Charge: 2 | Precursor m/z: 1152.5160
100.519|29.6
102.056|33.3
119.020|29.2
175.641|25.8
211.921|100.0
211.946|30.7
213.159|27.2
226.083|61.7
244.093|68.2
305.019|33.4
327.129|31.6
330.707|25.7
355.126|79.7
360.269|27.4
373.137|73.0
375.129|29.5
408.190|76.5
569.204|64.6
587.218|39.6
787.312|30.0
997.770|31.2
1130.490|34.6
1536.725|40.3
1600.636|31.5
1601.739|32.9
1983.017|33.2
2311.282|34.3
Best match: ENEMTVLEDISEETYLNM[Oxidation]K
Certainty: 0.60
Other possibilities: nothing close
Assigned peaks: 408.190 y(3); 1130.490 y(9); 244.093 b(2); 373.137 b(3); 226.083 b(2)-18; 355.126 b(3)-18; 587.218 b(5)-18; 102.056 a(1); 213.159 VL internal

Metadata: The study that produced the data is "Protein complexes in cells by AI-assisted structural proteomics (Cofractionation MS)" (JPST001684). The sample was obtained from Bacillus subtilis subsp. subtilis str. 168. Sample conditions: strain: 168. Digestion was done with trypsin. Instrument for these spectra: Q Exactive.